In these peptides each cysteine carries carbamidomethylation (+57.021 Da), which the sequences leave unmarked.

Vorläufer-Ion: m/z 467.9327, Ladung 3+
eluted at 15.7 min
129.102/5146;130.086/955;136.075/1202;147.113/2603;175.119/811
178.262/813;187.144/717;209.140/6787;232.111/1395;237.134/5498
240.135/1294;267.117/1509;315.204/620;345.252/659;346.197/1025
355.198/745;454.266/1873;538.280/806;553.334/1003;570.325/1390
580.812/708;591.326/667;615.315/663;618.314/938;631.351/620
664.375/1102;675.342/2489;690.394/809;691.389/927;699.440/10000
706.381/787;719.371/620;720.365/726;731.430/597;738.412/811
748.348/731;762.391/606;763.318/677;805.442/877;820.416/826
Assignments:
* 147.113 = y1 +K
* 315.204 = y3 +PA
* 570.325 = y6 +PAS
* 738.412 = y8 +PA
* 580.812 = y12²⁺
* 664.375 = b6
* 129.102 = y1-H2O
* 130.086 = y1-NH3
Likeliest peptide: KLLDGHPAPASPAK
Confidence in the match: 0.90
Elemental formula: C63H104N18O18 | Calculated monoisotopic mass: 1400.7776 Da | Precursor error: -0.9 ppm | Bonds covered: 5 of 13 | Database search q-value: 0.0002 | Source protein: Transmembrane protein 176B (Tmem176b, Q9R1Q6) | Location: 243-256 | Precursor neutral mass: 1400.776 Da
Likely interfering peptide: HVPSGIVVK (2+), giving b2 237.134, y3 345.252, b6 591.326, b7 690.394, y7 699.440

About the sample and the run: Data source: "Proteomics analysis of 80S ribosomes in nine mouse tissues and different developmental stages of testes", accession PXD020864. The sample material stems from Mus musculus. The sample: material: kidney; time: adult; extract: 80S ribosome (monosome) proteins. The enzyme used for digestion was trypsin. Instrument used: Orbitrap Fusion Lumos. Fragmentation used: HCD.